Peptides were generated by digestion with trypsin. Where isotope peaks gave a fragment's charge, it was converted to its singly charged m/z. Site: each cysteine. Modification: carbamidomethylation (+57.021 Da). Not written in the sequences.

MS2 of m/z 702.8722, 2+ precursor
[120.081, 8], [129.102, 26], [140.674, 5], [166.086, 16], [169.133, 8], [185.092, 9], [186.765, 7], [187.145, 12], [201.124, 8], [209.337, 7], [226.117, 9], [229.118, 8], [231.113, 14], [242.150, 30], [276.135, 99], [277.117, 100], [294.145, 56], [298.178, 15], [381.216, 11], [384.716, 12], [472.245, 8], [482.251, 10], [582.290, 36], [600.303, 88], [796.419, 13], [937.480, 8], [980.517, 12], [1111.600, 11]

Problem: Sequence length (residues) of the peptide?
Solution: A total of 12 residues.

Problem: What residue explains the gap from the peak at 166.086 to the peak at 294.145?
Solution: For a gap of 128.059, the match is glutamine (Q), with residue mass 128.059.

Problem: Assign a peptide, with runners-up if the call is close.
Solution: LDDKQPVTTIQF
Probability correct: 0.99

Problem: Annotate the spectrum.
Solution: 166.086 y1; 294.145 y2; 229.118 b2; 472.245 b4; 600.303 b5; 796.419 b7; 1111.600 b10; 276.135 y2-H2O; 277.117 y2-NH3; 582.290 b5-H2O; 980.517 b9-H2O; 201.124 a2; 226.117 int. QP; 242.150 int. IQ; 298.178 int. PVT; 120.081 imm F